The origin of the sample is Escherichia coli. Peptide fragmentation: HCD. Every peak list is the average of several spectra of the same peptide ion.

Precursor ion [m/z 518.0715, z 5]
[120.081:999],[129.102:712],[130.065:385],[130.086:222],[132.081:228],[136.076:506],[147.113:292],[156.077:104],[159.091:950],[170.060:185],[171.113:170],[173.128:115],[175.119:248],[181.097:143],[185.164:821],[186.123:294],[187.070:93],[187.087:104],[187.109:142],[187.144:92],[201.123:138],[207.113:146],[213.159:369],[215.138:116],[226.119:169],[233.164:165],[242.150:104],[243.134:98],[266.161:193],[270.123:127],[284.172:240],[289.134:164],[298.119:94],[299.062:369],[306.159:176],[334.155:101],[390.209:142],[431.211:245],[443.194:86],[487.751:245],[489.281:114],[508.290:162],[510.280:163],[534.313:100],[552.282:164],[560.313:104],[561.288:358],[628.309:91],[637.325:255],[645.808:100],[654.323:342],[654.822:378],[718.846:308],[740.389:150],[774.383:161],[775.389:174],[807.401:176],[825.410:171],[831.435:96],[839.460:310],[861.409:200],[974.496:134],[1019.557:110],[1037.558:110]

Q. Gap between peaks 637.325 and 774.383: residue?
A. The residue matching the gap of 137.058 is histidine (H), residue mass 137.059.

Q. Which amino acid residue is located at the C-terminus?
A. Lysine (K).

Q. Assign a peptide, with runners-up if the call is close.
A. VLGKPQTDPTLEWFLSHCHIHK (99%)

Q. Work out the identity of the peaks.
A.
120.081 immonium F
129.102 y1-H2O
130.086 y1-NH3
147.113 y1
159.091 immonium W
171.113 internal-LG
173.128 internal-LS-CO
185.164 a2
186.123 internal-GK
187.144 internal-TL-CO
201.123 internal-LS
213.159 b2
215.138 internal-TL
226.119 internal-PQ
243.134 internal-LE
266.161 y2-H2O
284.172 y2
306.159 internal-WF-CO
334.155 internal-WF
431.211 y7++
487.751 y8++
510.280 b10-H2O++
534.313 y4
552.282 y9-H2O++
561.288 y9++
637.325 y5
645.808 y10-NH3++
654.323 y10++
654.822 y10++ isotope
718.846 y11++
774.383 y6
775.389 y12++
839.460 b8
861.409 y7
974.496 y8
1019.557 b10-H2O
1037.558 b10

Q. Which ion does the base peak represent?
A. m/z 120.081: immonium F, the immonium ion of phenylalanine.

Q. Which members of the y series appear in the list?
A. y1, y2, y4, y5, y6, y7, y8, y9, y10, y11 and y12.

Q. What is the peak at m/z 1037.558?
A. The annotation at m/z 1037.558 is b10, which stands for the first 10 residues (VLGKPQTDPT), charge 1+.